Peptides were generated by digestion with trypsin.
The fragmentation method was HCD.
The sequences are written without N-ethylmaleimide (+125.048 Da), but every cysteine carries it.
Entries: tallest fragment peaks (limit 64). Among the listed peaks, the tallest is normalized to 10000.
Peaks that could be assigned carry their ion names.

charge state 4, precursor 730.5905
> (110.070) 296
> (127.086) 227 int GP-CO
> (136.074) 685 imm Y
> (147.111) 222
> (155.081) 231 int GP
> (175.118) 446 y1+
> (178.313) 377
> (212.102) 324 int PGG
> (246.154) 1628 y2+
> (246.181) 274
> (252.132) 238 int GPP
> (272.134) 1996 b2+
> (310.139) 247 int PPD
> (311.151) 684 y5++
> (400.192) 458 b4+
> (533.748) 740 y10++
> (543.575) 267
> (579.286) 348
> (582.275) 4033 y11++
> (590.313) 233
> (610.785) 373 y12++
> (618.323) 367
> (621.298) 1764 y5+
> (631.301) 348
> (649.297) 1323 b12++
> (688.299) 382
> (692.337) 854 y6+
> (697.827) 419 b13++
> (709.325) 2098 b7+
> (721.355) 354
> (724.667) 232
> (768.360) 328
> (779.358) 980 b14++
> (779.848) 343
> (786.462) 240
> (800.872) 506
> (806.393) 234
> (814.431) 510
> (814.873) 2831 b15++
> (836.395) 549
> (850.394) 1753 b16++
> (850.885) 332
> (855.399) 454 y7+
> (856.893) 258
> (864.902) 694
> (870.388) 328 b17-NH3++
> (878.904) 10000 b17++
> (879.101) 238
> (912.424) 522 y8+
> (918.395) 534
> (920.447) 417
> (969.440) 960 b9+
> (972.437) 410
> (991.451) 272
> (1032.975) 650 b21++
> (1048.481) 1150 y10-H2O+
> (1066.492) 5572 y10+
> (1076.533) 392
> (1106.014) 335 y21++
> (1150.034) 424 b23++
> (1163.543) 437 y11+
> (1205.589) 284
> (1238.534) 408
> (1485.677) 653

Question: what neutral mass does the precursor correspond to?
Mass (neutral) 2918.333 Da, computed as (m/z − 1.00728) × 4.

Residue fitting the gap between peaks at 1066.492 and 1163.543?
The gap is 97.051, which matches proline (P), residue mass 97.053.

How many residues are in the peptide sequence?
The peptide is 28 residues long.

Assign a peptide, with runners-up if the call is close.
RN(deam)GAPPDPYGRDPYAAGPPGGYAPYDAR
ID confidence: secure, 98%

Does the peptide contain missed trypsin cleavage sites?
Missed cleavages: 2; C-terminal to R1 and R11.

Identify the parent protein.
RHTO0S02e06788g1_1 (RHTO0S_02e06788g, A0A061AI23, Rhodotorula toruloides), residues 474 to 501; it is shared, with other genes numbering 2.

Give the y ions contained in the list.
y1, y2, y5, y6, y7, y8, y10, y11, y12 and y21.

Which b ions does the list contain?
b2, b4, b7, b9, b12, b13, b14, b15, b16, b17, b21 and b23.